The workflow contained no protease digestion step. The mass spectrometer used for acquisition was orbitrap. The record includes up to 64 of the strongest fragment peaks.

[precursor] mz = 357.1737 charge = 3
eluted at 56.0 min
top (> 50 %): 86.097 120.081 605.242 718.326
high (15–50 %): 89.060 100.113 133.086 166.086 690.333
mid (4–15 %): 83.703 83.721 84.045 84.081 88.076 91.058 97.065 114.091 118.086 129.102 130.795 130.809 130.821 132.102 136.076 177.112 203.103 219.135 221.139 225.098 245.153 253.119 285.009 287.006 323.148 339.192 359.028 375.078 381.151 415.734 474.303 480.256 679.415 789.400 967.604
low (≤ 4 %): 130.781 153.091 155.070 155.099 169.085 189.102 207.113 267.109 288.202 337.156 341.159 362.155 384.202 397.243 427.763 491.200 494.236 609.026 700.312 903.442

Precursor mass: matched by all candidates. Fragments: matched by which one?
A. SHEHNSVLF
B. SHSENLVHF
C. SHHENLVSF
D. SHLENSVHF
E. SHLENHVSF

The answer is C. b and y ions that find a matching peak: 4 for A, 2 for B, 7 for C, 2 for D and 4 for E.

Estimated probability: 0.99
Matched peaks:
* 166.086 = y1
* 253.119 = y2
* 225.098 = b2
* 362.155 = b3
* 491.200 = b4
* 605.242 = b5
* 718.326 = b6
* 700.312 = b6-H2O
* 690.333 = a6
* 267.109 = int HE
* 381.151 = int HEN
* 494.236 = int HENL
* 84.045 = E-H2O immonium
* 86.097 = L/I immonium
* 120.081 = F immonium